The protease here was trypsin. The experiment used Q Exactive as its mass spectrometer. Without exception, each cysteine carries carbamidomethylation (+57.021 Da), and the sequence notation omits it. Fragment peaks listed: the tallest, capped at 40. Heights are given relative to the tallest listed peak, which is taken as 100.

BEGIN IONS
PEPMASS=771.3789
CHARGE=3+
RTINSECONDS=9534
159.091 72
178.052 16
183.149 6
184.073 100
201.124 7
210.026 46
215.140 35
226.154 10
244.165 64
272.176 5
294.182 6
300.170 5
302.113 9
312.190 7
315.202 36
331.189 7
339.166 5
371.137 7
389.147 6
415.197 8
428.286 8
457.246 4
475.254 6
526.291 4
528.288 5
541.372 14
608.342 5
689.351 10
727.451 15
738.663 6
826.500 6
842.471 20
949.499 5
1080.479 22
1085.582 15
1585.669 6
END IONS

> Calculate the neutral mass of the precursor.
2311.115 Da, calculated as (m/z − 1.00728) × 3.

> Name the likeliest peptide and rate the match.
{"YPLTVDFEDFGWDWIIAPK": "99%"}

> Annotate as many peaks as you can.
159.091: W immonium, 244.165: y(2)+, 315.202: y(3)+, 215.140: internal LT, 1080.479: b(9)+, 842.471: y(7)+, 1085.582: y(9)+, 727.451: y(6)+, 541.372: y(5)+, 226.154: y(2)-H2O+, 689.351: b(6)+, 302.113: internal WD, 415.197: internal DWI, 428.286: y(4)+, 201.124: internal TV, 312.190: internal PLT, 1585.669: b(13)+, 294.182: internal PLT-H2O, 475.254: b(4)+, 300.170: internal WI, 272.176: internal WI-CO, 457.246: b(4)-H2O+

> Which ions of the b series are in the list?
b4, b6, b9 and b13.